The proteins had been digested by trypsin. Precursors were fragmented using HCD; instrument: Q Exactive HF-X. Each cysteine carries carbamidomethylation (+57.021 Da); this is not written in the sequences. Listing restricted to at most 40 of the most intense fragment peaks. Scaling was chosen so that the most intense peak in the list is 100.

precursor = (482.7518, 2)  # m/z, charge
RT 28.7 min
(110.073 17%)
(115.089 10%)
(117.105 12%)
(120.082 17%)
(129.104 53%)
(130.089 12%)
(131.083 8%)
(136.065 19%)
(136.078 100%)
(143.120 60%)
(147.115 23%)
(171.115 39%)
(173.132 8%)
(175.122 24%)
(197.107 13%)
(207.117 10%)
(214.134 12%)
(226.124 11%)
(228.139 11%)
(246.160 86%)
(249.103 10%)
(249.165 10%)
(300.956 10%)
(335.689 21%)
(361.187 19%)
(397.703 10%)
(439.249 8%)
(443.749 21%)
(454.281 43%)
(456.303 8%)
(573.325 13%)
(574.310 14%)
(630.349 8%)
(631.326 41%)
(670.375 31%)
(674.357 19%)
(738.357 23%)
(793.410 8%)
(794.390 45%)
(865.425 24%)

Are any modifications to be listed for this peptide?
Yes. The peptide carries the following: deamidation on N7.

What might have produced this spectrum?
VAYGNVN(deam)AR
Reliability: 0.98
Other candidates: none

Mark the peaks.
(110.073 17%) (unassigned)
(115.089 10%) (unassigned)
(117.105 12%) (unassigned)
(120.082 17%) (unassigned)
(129.104 53%) (unassigned)
(130.089 12%) (unassigned)
(131.083 8%) (unassigned)
(136.065 19%) (unassigned)
(136.078 100%) (Imm-Y)
(143.120 60%) (a2)
(147.115 23%) (unassigned)
(171.115 39%) (b2)
(173.132 8%) (unassigned)
(175.122 24%) (y1)
(197.107 13%) (unassigned)
(207.117 10%) (unassigned)
(214.134 12%) (unassigned)
(226.124 11%) (unassigned)
(228.139 11%) (unassigned)
(246.160 86%) (y2)
(249.103 10%) (unassigned)
(249.165 10%) (unassigned)
(300.956 10%) (unassigned)
(335.689 21%) (unassigned)
(361.187 19%) (y3)
(397.703 10%) (y7(2+))
(439.249 8%) (unassigned)
(443.749 21%) (unassigned)
(454.281 43%) (unassigned)
(456.303 8%) (unassigned)
(573.325 13%) (unassigned)
(574.310 14%) (unassigned)
(630.349 8%) (unassigned)
(631.326 41%) (y6)
(670.375 31%) (unassigned)
(674.357 19%) (unassigned)
(738.357 23%) (unassigned)
(793.410 8%) (unassigned)
(794.390 45%) (y7)
(865.425 24%) (y8)